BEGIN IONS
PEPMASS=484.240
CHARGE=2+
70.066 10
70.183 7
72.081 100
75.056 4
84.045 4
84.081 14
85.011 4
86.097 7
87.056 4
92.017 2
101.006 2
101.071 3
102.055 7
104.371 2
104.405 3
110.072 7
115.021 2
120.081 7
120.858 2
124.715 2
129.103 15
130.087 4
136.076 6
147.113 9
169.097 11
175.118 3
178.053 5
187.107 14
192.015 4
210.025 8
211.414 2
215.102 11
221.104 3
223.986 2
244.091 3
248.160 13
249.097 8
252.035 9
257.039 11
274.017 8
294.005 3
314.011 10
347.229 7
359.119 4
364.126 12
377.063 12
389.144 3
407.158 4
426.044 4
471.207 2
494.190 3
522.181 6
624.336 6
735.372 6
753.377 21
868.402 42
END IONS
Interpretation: VDENYVTK
ID confidence: 99%
PTMs: none; Molecular formula: C42H66N10O16; Theoretical neutral mass: 966.4658 Da; Bond coverage: 6 of 7; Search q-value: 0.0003; Observed mass: 966.465 Da
What each peak is: immonium V 72.081; immonium E-H2O 84.045; immonium K-NH3 84.081; immonium N 87.056; immonium E 102.055; y1-H2O 129.103; y1-NH3 130.087; immonium Y 136.076; y1 147.113; a2 187.107; b2 215.102; EN internal 244.091; y2 248.160; y3 347.229; DEN internal 359.119; ENY-H2O internal 389.144; ENY internal 407.158; DENY internal 522.181; y5 624.336; y6-H2O 735.372; y6 753.377; y7 868.402

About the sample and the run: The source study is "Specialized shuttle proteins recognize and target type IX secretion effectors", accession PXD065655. Taxonomy: Flavobacterium johnsoniae. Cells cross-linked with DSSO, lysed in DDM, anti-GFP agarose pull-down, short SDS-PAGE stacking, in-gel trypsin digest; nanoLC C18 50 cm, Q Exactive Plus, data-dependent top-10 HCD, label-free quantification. Sample conditions: strain: CJ1827 (streptomycin-resistant derivative of ATCC 17061); material: cell lysate; medium: Casitone Yeast Extract (CYE); extract: anti-GFP co-immunoprecipitation after DSSO cross-linking. Peptides were generated by digestion with trypsin. Instrument used: Q Exactive Plus. The peak lists were processed by MaxQuant, which moves fragments of known charge to their 1+ m/z.